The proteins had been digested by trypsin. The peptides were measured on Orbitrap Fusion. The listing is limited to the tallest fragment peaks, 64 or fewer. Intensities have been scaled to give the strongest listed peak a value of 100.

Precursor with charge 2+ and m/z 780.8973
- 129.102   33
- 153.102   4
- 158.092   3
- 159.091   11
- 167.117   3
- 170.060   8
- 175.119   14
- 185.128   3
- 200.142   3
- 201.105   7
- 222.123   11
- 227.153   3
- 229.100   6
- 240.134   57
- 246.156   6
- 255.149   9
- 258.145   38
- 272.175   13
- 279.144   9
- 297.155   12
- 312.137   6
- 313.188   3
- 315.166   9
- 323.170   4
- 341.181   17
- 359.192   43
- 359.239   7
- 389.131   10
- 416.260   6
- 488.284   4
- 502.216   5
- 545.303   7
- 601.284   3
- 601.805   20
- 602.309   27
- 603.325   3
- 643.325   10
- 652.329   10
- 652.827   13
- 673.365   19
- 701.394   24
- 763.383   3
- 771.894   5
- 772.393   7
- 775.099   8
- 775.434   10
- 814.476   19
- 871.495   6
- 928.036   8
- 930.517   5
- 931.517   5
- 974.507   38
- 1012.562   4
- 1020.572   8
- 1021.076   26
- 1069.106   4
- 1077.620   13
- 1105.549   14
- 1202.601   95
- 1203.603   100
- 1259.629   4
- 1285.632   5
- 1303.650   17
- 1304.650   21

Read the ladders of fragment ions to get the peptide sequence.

Charge 2+ and m/z 780.8973 put the neutral mass of the precursor at 1559.780 Da.

With water plus a proton (19.018) as the starting point, the y ladder from the C-terminus reads:
y1 175.119: +156.101 = R
y2 246.156: +71.037 = A
y3 359.239: +113.083 = L/I
y4 488.284: +129.045 = E
y6 701.394: +213.110 = maybe G + R, or N + V; order not shown
y7 814.476: +113.082 = L/I
y8 974.507: +160.031 = C(+57.02)
y9 1105.549: +131.042 = M
y10 1202.601: +97.052 = P
y11 1303.650: +101.049 = T
Going from the last y ion to the whole peptide (MH+): 257.14 = maybe E + K, or R + T; order not shown

The b ions, taken from the N-terminus, build up from a proton (1.007):
b2 258.145: +257.138 = maybe E + K, or R + T; order not shown
b3 359.192: +101.047 = T

What the steps support is [257.138 Da]TPMC[Carbamidomethyl]L[213.110 Da]ELAR; they leave the rest open. I and L are not distinguished.

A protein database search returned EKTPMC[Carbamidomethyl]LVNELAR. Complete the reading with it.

257.138 = EK (calculated 257.138)
213.110 = VN (calculated 213.111)
Calculated mass 1559.780 Da; observed 1559.780 Da.

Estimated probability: 99%
Fragment matches:
* 175.119 = y1
* 246.156 = y2
* 359.239 = y3
* 488.284 = y4
* 701.394 = y6
* 814.476 = y7
* 974.507 = y8
* 1105.549 = y9
* 1202.601 = y10
* 601.805 = y10^2+
* 1303.650 = y11
* 652.329 = y11^2+
* 258.145 = b2
* 359.192 = b3
* 158.092 = y1-17
* 1285.632 = y11-18
* 643.325 = y11-18^2+
* 240.134 = b2-18
* 341.181 = b3-18
* 771.894 = precursor-18^2+
* 185.128 = internal LA
* 201.105 = internal PM-28
* 229.100 = internal PM
* 389.131 = internal PMC[Carbamidomethyl]
* 502.216 = internal PMC[Carbamidomethyl]L
* 601.284 = internal PMC[Carbamidomethyl]LV
* 602.309 = y10^2+ isotope
* 652.827 = y11^2+ isotope
* 772.393 = precursor-18^2+ isotope
* 1203.603 = y10 isotope
* 1304.650 = y11 isotope